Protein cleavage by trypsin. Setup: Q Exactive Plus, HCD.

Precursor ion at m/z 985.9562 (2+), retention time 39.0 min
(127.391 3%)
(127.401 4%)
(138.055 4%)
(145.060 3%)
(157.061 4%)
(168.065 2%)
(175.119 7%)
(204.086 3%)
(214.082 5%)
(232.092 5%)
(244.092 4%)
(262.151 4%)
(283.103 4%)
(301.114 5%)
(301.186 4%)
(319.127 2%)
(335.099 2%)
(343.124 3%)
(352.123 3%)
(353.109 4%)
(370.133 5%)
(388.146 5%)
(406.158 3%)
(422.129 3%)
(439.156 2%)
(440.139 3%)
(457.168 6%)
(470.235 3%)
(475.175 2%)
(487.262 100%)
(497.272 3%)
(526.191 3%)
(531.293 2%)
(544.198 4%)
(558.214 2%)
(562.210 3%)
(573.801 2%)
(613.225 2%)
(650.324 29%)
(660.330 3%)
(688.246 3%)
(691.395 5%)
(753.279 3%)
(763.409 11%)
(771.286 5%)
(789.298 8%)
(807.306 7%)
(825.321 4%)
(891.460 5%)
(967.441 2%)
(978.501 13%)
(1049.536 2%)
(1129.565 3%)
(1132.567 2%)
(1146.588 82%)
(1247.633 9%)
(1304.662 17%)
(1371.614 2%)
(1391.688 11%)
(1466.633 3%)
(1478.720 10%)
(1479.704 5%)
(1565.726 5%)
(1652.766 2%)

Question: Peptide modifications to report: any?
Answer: None.

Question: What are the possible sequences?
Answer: {"SGSSSSSSGTPASQLYPQSR": "very high, 99%"}

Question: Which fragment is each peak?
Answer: 145.060 b2 | 175.119 y1 | 214.082 b3-H2O | 232.092 b3 | 262.151 y2 | 301.114 b4-H2O | 319.127 b4 | 388.146 b5-H2O | 406.158 b5 | 470.235 y4-NH3 | 475.175 b6-H2O | 487.262 y4 | 497.272 internal PASQL | 562.210 b7-H2O | 573.801 y10^2 | 650.324 y5 | 660.330 internal PASQLY | 763.409 y6 | 807.306 b10-H2O | 825.321 b10 | 891.460 y7 | 978.501 y8 | 1049.536 y9 | 1129.565 y10-NH3 | 1146.588 y10 | 1247.633 y11 | 1304.662 y12 | 1391.688 y13 | 1466.633 b16-H2O | 1478.720 y14

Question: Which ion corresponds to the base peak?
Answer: The ion y4 accounts for m/z 487.262: the last 4 residues (PQSR), charge 1+.

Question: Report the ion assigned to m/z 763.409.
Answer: m/z 763.409 represents y6, namely the last 6 residues (LYPQSR), charge 1+.